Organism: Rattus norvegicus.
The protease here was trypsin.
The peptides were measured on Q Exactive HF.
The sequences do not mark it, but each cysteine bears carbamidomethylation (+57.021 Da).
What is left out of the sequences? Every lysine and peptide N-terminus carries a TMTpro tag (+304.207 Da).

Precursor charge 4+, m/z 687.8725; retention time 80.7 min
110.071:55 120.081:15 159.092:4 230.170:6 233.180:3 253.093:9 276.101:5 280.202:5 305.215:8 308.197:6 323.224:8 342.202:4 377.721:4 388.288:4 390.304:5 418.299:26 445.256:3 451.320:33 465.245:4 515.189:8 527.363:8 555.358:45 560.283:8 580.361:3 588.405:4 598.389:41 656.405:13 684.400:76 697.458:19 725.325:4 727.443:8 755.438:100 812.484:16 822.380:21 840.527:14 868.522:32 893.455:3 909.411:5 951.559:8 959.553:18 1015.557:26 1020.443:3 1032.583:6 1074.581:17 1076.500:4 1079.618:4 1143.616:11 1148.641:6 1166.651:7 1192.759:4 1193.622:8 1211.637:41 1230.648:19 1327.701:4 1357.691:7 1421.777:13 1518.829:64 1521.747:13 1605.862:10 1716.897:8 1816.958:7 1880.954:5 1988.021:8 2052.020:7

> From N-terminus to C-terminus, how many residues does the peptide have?
Residue count: 18.

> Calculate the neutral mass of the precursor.
M = (m/z − 1.00728) × 4 = 2747.461 Da.

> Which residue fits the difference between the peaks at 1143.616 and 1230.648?
Peak-to-peak difference 87.032; matches serine (S), residue mass 87.032.

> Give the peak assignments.
- 451.320: y1
- 598.389: y2
- 697.458: y3
- 812.484: y4
- 959.553: y5
- 1074.581: y6
- 1211.637: y7
- 1421.777: y9
- 1518.829: y10
- 1605.862: y11
- 1880.954: y13
- 418.299: b1
- 555.358: b2
- 684.400: b3
- 755.438: b4
- 868.522: b5
- 1015.557: b6
- 1143.616: b7
- 1230.648: b8
- 1327.701: b9
- 2052.020: b15
- 1193.622: y7-H2O
- 1716.897: y12-NH3
- 1816.958: y13-CH4SO
- 951.559: b6-CH4SO
- 1079.618: b7-CH4SO
- 1166.651: b8-CH4SO
- 1988.021: b15-CH4SO
- 390.304: a1
- 527.363: a2
- 656.405: a3
- 727.443: a4
- 840.527: a5
- 253.093: internal HD
- 276.101: internal M(ox)Q
- 308.197: internal PPI
- 445.256: internal PPIH
- 515.189: internal HDFD
- 560.283: internal PPIHD
- 725.325: internal PIHDFD
- 110.071: imm(H)
- 120.081: imm(F)
- 305.215: tag ion

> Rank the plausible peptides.
IHEAIM(ox)QSPPIHDFDVFK - 0.99

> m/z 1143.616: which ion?
Identity of m/z 1143.616: b7 - the first 7 residues (IHEAIMQ), charge 1+.

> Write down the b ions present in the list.
b1, b2, b3, b4, b5, b6, b7, b8, b9 and b15.

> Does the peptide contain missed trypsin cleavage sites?
No, none.